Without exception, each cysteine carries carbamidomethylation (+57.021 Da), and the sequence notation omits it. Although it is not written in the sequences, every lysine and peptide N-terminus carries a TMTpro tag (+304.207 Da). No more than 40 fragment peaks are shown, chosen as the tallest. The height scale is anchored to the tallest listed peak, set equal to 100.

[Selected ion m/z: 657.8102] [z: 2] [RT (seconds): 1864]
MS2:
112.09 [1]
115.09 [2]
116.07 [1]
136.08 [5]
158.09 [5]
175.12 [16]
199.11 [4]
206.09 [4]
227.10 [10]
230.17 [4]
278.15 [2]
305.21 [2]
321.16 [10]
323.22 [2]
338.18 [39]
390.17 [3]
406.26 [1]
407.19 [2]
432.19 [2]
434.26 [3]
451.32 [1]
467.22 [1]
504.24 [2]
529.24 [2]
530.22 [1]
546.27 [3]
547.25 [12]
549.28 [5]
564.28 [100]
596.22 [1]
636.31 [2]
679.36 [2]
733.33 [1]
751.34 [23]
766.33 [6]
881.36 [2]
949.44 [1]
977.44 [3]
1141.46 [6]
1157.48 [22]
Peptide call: EDSDPEYR
Confidence in the match: 99%
Modifications: only the fixed ones
Calculated monoisotopic mass: 1313.6060 Da
Matched intensity: 82%
Bond coverage: 7 of 7
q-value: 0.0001
Source protein: WD repeat-containing protein 7 (Wdr7, Q920I9)
Protein positions: 774-781
Assignments:
* 564.28 = y4
* 338.18 = y2
* 751.34 = b4
* 175.12 = y1
* 547.25 = y4-NH3
* 227.10 = internal-PE
* 321.16 = y2-NH3
* 766.33 = y6
* 136.08 = Y immonium
* 549.28 = b2
* 158.09 = y1-NH3
* 199.11 = internal-PE-CO
* 390.17 = internal-PEY
* 434.26 = b1
* 977.44 = b6
* 546.27 = y4-H2O
* 636.31 = b3
* 305.21 = whole tag
* 881.36 = y7
* 467.22 = y3
* 406.26 = a1
* 733.33 = b4-H2O
* 112.09 = R-NH3 immonium
* 949.44 = a6

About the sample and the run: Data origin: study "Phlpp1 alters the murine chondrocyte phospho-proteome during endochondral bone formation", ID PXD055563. In terms of species, the sample is from Mus musculus. The sample: material: chondrocytes; extract: total protein (unenriched); fraction: 10. The protease used was trypsin. Tandem mass spectra were obtained on Orbitrap Fusion Lumos.